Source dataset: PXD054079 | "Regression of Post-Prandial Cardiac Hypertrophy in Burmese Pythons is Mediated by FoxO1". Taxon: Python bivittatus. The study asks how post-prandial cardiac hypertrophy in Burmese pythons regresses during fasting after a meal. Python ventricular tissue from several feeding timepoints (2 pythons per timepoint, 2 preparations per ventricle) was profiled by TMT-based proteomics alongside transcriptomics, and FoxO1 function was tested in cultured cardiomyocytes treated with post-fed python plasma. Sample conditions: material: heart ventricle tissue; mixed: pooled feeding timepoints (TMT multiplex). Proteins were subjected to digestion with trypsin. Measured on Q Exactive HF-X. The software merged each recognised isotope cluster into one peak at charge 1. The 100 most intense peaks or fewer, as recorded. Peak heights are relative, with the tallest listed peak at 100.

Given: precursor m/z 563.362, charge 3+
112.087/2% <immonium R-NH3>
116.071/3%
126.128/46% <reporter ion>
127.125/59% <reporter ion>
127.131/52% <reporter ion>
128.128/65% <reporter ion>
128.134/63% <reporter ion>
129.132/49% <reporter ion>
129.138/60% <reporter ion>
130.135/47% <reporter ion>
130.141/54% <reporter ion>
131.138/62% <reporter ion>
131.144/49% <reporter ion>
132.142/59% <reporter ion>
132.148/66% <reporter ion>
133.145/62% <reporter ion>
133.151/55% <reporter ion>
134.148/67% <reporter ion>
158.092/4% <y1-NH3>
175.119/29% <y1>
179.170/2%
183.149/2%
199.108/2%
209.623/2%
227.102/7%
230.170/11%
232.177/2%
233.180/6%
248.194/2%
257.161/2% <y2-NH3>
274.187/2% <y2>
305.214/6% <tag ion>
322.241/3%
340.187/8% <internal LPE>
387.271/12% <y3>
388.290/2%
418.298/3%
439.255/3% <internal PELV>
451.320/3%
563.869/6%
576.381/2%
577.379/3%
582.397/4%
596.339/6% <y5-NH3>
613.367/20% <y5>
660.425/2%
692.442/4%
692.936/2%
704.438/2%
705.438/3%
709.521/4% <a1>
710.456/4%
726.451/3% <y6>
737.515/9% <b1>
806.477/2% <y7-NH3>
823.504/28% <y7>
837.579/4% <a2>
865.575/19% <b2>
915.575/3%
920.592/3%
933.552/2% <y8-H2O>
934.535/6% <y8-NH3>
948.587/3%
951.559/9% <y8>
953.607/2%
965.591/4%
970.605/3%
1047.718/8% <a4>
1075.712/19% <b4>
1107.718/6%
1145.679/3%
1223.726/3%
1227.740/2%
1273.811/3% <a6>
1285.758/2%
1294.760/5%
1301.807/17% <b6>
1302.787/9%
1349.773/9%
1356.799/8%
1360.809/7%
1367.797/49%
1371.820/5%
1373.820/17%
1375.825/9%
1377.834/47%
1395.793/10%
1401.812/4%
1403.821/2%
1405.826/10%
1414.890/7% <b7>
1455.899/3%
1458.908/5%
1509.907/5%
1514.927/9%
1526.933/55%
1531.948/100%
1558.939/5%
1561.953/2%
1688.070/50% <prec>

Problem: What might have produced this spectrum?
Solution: [TMTpro]-K[TMTpro]QPLPELVR - 99%

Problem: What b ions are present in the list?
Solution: b1, b2, b4, b6 and b7.

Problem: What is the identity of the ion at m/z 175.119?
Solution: m/z 175.119 is due to y1, that is, the last residue (R), charge 1+.